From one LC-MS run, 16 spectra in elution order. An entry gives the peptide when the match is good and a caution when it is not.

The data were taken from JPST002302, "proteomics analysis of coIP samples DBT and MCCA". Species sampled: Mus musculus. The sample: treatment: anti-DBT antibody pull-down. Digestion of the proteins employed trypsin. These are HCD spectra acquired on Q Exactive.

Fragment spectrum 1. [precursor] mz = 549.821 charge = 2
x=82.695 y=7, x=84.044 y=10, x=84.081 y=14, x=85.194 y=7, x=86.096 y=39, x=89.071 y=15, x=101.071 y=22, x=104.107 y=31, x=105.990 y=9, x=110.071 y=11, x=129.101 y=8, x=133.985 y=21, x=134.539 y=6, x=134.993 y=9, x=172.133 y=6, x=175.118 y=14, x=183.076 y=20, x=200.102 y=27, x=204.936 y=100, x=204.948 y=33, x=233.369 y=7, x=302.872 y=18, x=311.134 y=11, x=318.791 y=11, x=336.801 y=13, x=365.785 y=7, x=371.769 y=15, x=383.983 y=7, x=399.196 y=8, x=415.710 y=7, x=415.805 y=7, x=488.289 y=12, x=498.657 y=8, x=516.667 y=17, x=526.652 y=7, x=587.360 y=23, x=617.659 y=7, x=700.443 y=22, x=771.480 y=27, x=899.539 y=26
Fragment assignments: 84.044 [Imm-Q-NH3]; 86.096 [Imm-L/I]; 101.071 [Imm-Q]; 175.118 [y1]; 183.076 [b2-NH3]; 200.102 [b2]; 311.134 [b3-NH3]; 399.196 [b4]; 488.289 [y3]; 587.360 [y4]; 700.443 [y5]; 771.480 [y6]; 899.539 [y7]
Suggested sequence: AQQALVQK(+57.02)R (moderate)

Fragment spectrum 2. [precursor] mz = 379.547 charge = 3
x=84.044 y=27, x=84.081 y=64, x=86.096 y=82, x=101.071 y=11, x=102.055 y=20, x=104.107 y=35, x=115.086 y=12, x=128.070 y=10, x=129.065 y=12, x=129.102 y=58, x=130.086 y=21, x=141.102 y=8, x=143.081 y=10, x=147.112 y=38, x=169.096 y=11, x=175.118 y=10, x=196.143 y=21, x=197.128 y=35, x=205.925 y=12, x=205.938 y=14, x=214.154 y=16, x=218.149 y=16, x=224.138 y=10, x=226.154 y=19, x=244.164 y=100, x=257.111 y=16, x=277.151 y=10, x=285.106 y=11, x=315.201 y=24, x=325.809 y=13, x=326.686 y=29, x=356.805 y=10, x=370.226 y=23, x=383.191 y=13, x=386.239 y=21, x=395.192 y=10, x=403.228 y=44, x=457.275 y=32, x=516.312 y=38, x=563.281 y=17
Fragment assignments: 84.044 [Imm-E-H2O]; 84.081 [Imm-K-NH3]; 102.055 [Imm-E]; 128.070 [a1]; 129.102 [y1-H2O]; 130.086 [y1-NH3]; 147.112 [y1]; 226.154 [y2-H2O]; 244.164 [y2]; 257.111 [a2]; 285.106 [b2]; 315.201 [y3]; 386.239 [y4]; 395.192 [b3-H2O]; 457.275 [y5]; 563.281 [b5-H2O]
Suggested sequence: (+26.02)-EEKPAVAAAPK (moderate)

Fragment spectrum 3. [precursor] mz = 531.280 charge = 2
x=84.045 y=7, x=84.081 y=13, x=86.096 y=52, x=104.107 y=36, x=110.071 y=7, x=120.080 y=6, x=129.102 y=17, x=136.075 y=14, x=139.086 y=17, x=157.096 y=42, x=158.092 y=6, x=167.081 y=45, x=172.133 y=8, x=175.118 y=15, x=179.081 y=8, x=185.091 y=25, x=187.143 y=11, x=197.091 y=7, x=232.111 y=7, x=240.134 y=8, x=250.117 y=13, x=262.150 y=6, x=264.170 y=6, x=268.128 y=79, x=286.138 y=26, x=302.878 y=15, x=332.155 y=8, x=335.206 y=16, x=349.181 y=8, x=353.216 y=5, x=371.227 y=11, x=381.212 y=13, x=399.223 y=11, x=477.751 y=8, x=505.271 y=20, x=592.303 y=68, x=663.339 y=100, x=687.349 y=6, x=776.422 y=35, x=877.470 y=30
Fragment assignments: 86.096 [Imm-L/I]; 157.096 [a2]; 158.092 [y1-NH3]; 167.081 [b2-H2O]; 175.118 [y1]; 185.091 [b2]; 262.150 [y2]; 268.128 [b3-H2O]; 286.138 [b3]; 332.155 [y3-NH3]; 349.181 [y3]; 371.227 [a4]; 381.212 [b4-H2O]; 399.223 [b4]; 505.271 [y5]; 592.303 [y6]; 663.339 [y7]; 776.422 [y8]; 877.470 [y9]
Suggested sequence: (+26.02)-ASTLASGVSSR (strong)

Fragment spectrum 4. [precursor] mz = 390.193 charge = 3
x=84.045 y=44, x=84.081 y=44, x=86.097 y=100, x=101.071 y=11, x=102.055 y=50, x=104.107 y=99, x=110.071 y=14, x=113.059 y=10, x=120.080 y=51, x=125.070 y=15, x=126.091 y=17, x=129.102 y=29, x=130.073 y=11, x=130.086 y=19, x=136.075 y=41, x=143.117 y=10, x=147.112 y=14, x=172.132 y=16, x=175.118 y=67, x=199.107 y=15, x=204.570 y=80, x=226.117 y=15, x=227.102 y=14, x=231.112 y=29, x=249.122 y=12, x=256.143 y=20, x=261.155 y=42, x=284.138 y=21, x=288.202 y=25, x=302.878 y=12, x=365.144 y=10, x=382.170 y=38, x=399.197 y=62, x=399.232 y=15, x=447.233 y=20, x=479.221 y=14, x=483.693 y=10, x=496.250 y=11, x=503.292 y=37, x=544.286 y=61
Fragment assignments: 84.045 [Imm-E-H2O]; 84.081 [Imm-K-NH3]; 102.055 [Imm-E]; 129.102 [y1-H2O]; 130.086 [y1-NH3]; 143.117 [a1]; 147.112 [y1]; 261.155 [y2]; 382.170 [b3-NH3]; 399.197 [b3]; 447.233 [y3]; 479.221 [b4-NH3]; 496.250 [b4]; 544.286 [y4]
Suggested sequence: (+42.01)-KNNPEPWNK (weak); else K(+42.01)NNPEPWNK (very weak)
Same sequence; the site is what is uncertain.

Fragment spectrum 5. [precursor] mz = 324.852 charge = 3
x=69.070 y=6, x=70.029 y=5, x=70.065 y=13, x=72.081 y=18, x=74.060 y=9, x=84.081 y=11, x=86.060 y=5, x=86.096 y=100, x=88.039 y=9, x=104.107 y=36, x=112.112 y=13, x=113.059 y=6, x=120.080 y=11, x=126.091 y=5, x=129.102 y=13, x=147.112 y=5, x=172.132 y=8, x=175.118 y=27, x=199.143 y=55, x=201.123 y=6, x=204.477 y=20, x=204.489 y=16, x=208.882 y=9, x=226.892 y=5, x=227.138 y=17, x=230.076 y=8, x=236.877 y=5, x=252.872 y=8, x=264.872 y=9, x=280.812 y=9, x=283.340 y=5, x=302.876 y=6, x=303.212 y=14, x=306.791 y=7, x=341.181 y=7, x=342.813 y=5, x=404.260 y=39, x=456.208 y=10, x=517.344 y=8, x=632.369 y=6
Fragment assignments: 74.060 [Imm-T]; 84.081 [Imm-K-NH3]; 86.060 [a1]; 86.096 [Imm-L/I]; 88.039 [Imm-D]; 175.118 [y1]; 199.143 [a2]; 227.138 [b2]; 230.076 [internal ND]; 303.212 [y2]; 341.181 [b3]; 404.260 [y3]; 456.208 [b4]; 517.344 [y4]; 632.369 [y5]
Suggested sequence: (+26.02)-SLNDITKR (strong)

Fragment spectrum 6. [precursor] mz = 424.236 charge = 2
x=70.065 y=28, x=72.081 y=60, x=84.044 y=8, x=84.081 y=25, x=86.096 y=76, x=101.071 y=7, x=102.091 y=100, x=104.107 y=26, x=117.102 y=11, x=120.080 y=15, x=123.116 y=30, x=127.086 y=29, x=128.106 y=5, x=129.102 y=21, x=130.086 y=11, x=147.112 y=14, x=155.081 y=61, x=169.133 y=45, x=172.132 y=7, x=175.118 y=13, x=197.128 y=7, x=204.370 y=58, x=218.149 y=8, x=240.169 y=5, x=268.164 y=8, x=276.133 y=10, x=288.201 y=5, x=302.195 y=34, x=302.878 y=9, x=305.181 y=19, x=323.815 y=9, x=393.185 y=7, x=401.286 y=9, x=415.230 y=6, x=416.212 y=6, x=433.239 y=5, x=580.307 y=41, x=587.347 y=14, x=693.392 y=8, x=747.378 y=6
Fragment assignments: 70.065 [a1]; 84.044 [Imm-Q-NH3]; 84.081 [Imm-K-NH3]; 86.096 [Imm-L/I]; 101.071 [Imm-Q]; 120.080 [Imm-F]; 127.086 [a2]; 129.102 [y1-H2O]; 130.086 [y1-NH3]; 147.112 [y1]; 155.081 [b2]; 218.149 [y2]; 240.169 [a3]; 268.164 [b3]; 305.181 [y3]; 415.230 [b4]; 416.212 [y4-NH3]; 433.239 [y4]; 580.307 [y5]; 693.392 [y6]
Suggested sequence: (+26.02)-AGIFQSAK (strong)

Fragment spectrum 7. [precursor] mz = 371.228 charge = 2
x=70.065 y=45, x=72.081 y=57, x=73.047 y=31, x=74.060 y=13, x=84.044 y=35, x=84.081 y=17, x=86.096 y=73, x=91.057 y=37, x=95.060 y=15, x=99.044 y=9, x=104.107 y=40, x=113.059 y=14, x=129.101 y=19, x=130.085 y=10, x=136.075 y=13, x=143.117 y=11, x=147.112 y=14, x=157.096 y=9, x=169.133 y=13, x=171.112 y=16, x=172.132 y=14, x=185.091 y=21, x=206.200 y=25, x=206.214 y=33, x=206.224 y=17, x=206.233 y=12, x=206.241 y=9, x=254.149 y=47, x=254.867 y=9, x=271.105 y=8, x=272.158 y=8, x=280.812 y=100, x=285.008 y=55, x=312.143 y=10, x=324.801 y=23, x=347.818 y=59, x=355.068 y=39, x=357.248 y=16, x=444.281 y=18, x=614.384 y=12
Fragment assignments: 70.065 [Imm-P]; 74.060 [Imm-T]; 84.081 [Imm-K-NH3]; 86.096 [Imm-L/I]; 129.101 [y1-H2O]; 130.085 [y1-NH3]; 147.112 [y1]; 157.096 [a2]; 185.091 [b2]; 357.248 [y3]; 444.281 [y4]; 614.384 [y6]
Suggested sequence: (+26.02)-TGLSPLK (moderate)

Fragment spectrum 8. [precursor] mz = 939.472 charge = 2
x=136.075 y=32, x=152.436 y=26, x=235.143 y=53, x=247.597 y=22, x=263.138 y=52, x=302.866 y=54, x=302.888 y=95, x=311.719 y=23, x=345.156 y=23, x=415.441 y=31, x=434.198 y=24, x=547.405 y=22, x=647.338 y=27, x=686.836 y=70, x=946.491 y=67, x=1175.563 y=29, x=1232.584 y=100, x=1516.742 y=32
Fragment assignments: 136.075 [Imm-Y]; 235.143 [a2]; 263.138 [b2]; 647.338 [y5]; 946.491 [y8]; 1175.563 [y10]; 1232.584 [y11]; 1516.742 [y14]
Suggested sequence: VYVGNLGNN(+0.98)GNKTELER (strong)

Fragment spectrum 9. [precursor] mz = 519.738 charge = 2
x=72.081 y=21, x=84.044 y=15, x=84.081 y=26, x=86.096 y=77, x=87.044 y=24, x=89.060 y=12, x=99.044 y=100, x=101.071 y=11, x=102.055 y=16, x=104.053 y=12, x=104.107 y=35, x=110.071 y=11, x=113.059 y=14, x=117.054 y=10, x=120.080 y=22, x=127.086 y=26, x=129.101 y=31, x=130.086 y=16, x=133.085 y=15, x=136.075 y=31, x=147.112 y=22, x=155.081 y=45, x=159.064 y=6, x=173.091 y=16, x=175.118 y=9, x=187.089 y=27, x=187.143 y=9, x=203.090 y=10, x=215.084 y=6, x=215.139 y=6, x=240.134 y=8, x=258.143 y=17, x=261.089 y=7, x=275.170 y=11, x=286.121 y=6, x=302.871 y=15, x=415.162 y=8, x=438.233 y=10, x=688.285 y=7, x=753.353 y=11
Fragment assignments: 84.044 [Imm-E-H2O]; 84.081 [Imm-K-NH3]; 101.071 [Imm-Q]; 102.055 [Imm-E]; 104.053 [Imm-M]; 127.086 [a2]; 129.101 [y1-H2O]; 130.086 [y1-NH3]; 136.075 [Imm-Y]; 147.112 [y1]; 155.081 [b2]; 258.143 [y2-NH3]; 275.170 [y2]; 286.121 [b3]; 415.162 [b4]; 438.233 [y3]; 753.353 [y5]
Suggested sequence: (+26.02)-AGMEWYQK (strong)

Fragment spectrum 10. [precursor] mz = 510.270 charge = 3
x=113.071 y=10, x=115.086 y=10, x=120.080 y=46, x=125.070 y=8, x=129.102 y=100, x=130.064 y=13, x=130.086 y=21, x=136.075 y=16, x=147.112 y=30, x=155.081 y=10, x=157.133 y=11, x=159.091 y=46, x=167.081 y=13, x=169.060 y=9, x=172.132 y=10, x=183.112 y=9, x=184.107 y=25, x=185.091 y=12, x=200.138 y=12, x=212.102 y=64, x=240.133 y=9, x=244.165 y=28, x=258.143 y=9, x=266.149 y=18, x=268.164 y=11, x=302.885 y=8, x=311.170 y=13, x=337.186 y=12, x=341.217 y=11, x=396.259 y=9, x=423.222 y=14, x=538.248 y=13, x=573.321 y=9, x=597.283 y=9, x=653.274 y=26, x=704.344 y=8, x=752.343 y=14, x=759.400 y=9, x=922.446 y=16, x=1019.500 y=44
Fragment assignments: 120.080 [Imm-F]; 129.102 [y1-H2O]; 130.086 [y1-NH3]; 147.112 [y1]; 155.081 [internal PG]; 184.107 [a2]; 200.138 [internal AK]; 212.102 [b2]; 258.143 [y2-H2O]; 268.164 [internal PGL]; 311.170 [b3]; 396.259 [internal VAKP]; 423.222 [y3]; 538.248 [y4]; 597.283 [internal PGLVDD]; 653.274 [y5]; 752.343 [y6]; 922.446 [y8]; 1019.500 [y9]
Suggested sequence: (+26.02)-ANVAKPGLVDDFEK (strong)

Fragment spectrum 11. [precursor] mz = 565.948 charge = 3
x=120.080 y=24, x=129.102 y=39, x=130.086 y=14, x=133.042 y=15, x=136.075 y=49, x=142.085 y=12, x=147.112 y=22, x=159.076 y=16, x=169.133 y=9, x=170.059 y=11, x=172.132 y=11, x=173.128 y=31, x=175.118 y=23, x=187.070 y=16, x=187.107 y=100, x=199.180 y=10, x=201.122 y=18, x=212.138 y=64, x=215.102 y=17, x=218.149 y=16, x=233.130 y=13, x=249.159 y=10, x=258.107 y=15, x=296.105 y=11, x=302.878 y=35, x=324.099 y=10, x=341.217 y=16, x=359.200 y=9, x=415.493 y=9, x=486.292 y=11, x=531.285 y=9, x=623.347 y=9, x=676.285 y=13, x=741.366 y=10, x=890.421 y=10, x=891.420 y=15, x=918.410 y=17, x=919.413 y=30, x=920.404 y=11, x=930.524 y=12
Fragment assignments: 129.102 [y1-H2O]; 130.086 [y1-NH3]; 136.075 [Imm-Y]; 147.112 [y1]; 187.107 [a2]; 201.122 [y2-NH3]; 215.102 [b2]; 218.149 [y2]; 258.107 [internal DAA]; 531.285 [y9^2+]; 741.366 [y13^2+]; 930.524 [y8]
Suggested sequence: DVDAAYMNKVELEAK (moderate)

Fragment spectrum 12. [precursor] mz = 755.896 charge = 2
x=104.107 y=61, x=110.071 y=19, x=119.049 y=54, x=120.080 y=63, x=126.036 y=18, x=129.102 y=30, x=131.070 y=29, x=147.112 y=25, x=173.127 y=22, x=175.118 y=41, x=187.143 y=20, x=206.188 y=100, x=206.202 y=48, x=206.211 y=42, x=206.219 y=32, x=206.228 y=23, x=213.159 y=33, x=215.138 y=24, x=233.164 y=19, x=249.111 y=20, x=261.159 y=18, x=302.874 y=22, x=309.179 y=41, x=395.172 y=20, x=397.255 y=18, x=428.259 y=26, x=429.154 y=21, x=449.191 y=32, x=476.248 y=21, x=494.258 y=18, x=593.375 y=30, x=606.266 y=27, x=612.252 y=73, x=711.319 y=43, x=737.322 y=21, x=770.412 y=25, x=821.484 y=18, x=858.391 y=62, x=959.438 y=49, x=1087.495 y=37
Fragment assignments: 110.071 [Imm-H]; 120.080 [Imm-F]; 129.102 [y1-H2O]; 147.112 [y1]; 233.164 [a2]; 261.159 [b2]; 397.255 [y3]; 593.375 [y5]; 821.484 [y7]
Suggested sequence: LFQADN(+0.98)DLPVHLK (weak); else LFQ(+0.98)ADNDLPVHLK (very weak)
Same sequence; the site is what is uncertain.

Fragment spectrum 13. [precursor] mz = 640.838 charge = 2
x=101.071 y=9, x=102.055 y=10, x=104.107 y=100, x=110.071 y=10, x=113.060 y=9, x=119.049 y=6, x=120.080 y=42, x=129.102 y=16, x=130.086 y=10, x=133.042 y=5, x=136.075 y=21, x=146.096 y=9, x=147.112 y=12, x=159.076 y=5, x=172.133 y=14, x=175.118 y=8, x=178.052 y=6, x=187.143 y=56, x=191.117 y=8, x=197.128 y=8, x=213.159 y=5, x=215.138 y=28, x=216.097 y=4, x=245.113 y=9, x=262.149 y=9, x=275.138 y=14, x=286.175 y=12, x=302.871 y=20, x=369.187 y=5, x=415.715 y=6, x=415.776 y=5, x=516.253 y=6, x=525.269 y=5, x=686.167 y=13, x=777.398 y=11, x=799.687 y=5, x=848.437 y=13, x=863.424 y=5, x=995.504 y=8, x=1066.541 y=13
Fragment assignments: 120.080 [Imm-F]; 129.102 [y1-H2O]; 130.086 [y1-NH3]; 147.112 [y1]; 159.076 [internal AS]; 187.143 [a2]; 197.128 [b2-H2O]; 215.138 [b2]; 245.113 [y2-NH3]; 286.175 [b3]; 415.715 [y8-H2O^2+]; 525.269 [y10-NH3^2+]; 777.398 [y7]; 848.437 [y8]; 995.504 [y9]; 1066.541 [y10]
Suggested sequence: TLAFASVDLTN(+0.98)K (strong)

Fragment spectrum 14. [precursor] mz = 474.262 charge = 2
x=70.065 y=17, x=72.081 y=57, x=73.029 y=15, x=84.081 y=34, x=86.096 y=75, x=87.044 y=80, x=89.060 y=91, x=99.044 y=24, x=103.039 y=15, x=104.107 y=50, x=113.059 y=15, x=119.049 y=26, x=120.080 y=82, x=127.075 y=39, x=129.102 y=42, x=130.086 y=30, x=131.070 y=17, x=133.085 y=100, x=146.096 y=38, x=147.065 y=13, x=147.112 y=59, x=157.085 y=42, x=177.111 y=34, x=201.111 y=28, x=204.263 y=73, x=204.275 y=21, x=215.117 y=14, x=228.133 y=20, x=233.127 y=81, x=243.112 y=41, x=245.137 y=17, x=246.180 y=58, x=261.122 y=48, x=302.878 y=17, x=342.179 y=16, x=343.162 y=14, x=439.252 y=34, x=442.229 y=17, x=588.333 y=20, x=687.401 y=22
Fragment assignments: 72.081 [Imm-V]; 84.081 [Imm-K-NH3]; 86.096 [Imm-L/I]; 120.080 [Imm-F]; 129.102 [y1-H2O]; 130.086 [y1-NH3]; 146.096 [a1]; 147.112 [y1]; 228.133 [internal NL]; 233.127 [a2]; 243.112 [b2-H2O]; 246.180 [y2]; 261.122 [b2]; 342.179 [b3-H2O]; 343.162 [internal NLD]; 442.229 [internal VNLD]; 588.333 [y5]; 687.401 [y6]
Suggested sequence: (+26.02)-FSVNLDVK (strong)

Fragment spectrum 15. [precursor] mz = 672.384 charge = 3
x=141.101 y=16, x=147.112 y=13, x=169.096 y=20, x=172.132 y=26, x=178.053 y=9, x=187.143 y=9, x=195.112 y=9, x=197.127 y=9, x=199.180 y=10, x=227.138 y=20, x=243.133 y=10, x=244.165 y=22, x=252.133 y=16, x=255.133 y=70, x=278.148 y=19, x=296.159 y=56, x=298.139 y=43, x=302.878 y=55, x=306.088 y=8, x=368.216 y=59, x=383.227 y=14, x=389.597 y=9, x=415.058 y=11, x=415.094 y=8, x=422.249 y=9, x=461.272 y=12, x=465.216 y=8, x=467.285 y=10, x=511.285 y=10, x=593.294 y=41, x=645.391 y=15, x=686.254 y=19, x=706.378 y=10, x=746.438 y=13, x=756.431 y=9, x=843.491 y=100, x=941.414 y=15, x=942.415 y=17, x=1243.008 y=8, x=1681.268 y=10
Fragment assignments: 147.112 [y1]; 227.138 [a2]; 255.133 [b2]; 278.148 [internal PPT-H2O]; 296.159 [internal PPT]; 298.139 [internal PAE]; 368.216 [b3]; 383.227 [internal IPTA]; 422.249 [y8^2+]; 461.272 [y4]; 467.285 [b4]; 511.285 [internal PTAIQ]; 593.294 [internal PPTPAE]; 645.391 [y6]; 746.438 [y7]; 843.491 [y8]
Suggested sequence: (+26.02)-VELVPPTPAEIPTAIQSVK (weak)

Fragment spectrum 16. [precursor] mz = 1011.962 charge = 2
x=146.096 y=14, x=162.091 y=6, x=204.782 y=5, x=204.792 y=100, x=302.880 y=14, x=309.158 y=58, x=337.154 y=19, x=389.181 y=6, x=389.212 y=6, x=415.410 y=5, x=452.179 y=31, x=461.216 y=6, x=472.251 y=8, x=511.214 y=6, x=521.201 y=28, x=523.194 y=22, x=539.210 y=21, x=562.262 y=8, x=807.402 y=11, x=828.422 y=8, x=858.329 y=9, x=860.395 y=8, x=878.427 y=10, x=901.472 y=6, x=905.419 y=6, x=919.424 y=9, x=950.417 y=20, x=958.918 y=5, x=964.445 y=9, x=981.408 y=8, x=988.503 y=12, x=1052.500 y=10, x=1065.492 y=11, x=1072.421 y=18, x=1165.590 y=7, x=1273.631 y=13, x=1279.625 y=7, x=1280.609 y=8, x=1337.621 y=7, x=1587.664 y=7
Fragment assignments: 162.091 [a1]; 309.158 [a2]; 337.154 [b2]; 389.181 [internal AIM(+15.99)G]; 389.212 [y4]; 452.179 [b3]; 472.251 [y5-CH4SO]; 511.214 [a4]; 521.201 [b4-H2O]; 539.210 [b4]; 807.402 [y8]; 858.329 [b7]; 878.427 [y9]; 901.472 [y10-CH4SO]; 988.503 [y11-CH4SO]; 1052.500 [y11]; 1165.590 [y12]; 1273.631 [y14-CH4SO]; 1280.609 [y13]; 1337.621 [y14]
Suggested sequence: (+26.02)-YFDSFGDLSSASAIM(+15.99)GNAK (strong)